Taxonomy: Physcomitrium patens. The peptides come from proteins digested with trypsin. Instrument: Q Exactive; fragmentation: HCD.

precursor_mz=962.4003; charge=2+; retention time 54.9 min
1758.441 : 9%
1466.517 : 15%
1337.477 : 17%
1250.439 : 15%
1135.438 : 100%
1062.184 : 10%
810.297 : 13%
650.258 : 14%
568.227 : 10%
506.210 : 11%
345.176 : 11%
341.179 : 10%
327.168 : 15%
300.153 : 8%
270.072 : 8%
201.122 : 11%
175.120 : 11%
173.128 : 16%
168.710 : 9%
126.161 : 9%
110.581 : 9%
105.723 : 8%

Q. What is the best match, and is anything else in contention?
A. VTGSLESDPNNC(cam)GSC(cam)GNR
Probability correct: 99%

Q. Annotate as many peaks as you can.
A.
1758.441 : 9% n/a
1466.517 : 15% y13
1337.477 : 17% y12
1250.439 : 15% y11
1135.438 : 100% y10
1062.184 : 10% n/a
810.297 : 13% y7
650.258 : 14% y6
568.227 : 10% y10^2
506.210 : 11% y4
345.176 : 11% b4
341.179 : 10% n/a
327.168 : 15% b4-H2O
300.153 : 8% n/a
270.072 : 8% n/a
201.122 : 11% b2
175.120 : 11% y1
173.128 : 16% a2
168.710 : 9% n/a
126.161 : 9% n/a
110.581 : 9% n/a
105.723 : 8% n/a

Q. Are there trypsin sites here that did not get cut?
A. None were missed.

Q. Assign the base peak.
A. That's y10 at m/z 1135.438, in other words the last 10 residues (PNNCGSCGNR), charge 1+.

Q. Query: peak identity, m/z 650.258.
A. That's y6 at m/z 650.258, in other words the last 6 residues (GSCGNR), charge 1+.

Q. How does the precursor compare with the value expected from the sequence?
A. Calculation gives m/z 962.3996, hence an error of +0.7 ppm.